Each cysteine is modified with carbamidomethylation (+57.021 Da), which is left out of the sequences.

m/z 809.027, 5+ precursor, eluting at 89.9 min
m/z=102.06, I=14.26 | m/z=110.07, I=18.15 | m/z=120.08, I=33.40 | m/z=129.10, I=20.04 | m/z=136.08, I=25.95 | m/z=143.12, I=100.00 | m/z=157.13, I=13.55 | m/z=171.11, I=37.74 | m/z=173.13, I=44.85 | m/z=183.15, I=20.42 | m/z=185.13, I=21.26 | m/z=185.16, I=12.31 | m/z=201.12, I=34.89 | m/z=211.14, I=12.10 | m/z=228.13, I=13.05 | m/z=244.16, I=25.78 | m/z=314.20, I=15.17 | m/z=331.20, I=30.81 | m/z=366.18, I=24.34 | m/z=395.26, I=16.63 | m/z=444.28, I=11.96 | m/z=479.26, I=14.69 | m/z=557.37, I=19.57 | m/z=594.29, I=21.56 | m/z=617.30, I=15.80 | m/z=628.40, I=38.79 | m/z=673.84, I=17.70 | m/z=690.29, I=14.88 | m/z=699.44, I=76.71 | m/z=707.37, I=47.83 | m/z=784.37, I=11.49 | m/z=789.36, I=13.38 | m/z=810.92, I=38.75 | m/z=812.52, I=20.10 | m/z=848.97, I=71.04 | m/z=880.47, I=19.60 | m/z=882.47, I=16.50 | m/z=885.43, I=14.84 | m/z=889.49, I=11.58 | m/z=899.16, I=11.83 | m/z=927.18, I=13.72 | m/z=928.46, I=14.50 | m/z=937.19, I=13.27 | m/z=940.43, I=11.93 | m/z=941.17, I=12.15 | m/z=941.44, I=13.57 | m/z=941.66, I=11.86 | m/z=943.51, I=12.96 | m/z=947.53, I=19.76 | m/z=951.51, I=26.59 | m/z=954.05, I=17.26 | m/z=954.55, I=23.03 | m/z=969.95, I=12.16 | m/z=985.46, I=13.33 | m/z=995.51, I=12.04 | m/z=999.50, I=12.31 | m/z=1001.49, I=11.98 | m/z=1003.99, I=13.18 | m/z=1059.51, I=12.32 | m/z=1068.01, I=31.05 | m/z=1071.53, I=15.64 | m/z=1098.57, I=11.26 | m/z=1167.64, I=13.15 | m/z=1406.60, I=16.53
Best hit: DIHLDLPSNNNLVSKDTEEPLPVKESDQTLAALLSPK (0.90)
PTMs: none
Share of listed intensity explained: 43%
Backbone bonds with an ion: 15 of 36
Species: Homo sapiens
Order taken from the database: D1-H3, P7-N11, V13-E19, P20-L21, P22-T29, P36-K37
Annotated peaks: 244.16 -> y2 | 331.20 -> y3 | 444.28 -> y4 | 557.37 -> y5 | 628.40 -> y6 | 699.44 -> y7 | 812.52 -> y8 | 848.97 -> y16^2 | 954.05 -> y18^2 | 899.16 -> y25^3 | 366.18 -> b3 | 479.26 -> b4 | 594.29 -> b5 | 707.37 -> b6 | 617.30 -> b11^2 | 673.84 -> b12^2 | 1068.01 -> b19^2 | 129.10 -> y1-H2O | 201.12 -> a2 | 102.06 -> E immonium | 110.07 -> H immonium | 954.55 -> y18^2 13C

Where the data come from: Organism: Homo sapiens. Conditions of this sample: extract: whole proteome; method: triplex SILAC (light/medium/heavy), basic reversed-phase fractionation, Q Exactive; silac mix: light lenalidomide 1 uM, medium lenalidomide 10 uM, heavy DMSO; fraction: 12. Proteolytic enzyme: trypsin. Frag. method: HCD.